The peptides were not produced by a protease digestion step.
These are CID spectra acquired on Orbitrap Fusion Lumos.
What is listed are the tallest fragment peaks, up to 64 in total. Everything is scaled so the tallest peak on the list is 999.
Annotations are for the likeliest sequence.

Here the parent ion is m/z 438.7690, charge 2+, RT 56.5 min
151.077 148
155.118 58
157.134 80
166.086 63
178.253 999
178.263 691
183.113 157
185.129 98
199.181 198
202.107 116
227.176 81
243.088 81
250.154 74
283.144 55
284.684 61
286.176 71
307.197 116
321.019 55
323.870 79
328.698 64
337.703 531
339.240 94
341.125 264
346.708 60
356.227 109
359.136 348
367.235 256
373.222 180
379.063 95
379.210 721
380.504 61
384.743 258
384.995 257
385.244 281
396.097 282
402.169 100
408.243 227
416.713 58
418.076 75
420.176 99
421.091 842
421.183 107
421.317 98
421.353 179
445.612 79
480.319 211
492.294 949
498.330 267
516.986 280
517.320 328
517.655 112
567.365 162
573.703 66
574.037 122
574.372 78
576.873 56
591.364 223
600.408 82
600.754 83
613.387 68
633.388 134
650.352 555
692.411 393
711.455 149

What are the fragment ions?
y1 166.086, y3 379.210, y4 492.294, y5 591.364, y6 692.411, y6^2 346.708, b2 185.129, b3 286.176, b4 385.244, b5 498.330, b7 711.455, b7^2 356.227, y6-H2O^2 337.703, y7-H2O^2 373.222, b4-H2O 367.235, b5-H2O 480.319, a2 157.134

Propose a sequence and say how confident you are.
LATVLGRF, probability 98%

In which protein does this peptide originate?
Multifunctional protein CAD (CAD, P27708), residues 2218 to 2225.

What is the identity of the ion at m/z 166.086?
The identity of the m/z 166.086 peak is y1: the last residue (F), charge 1+.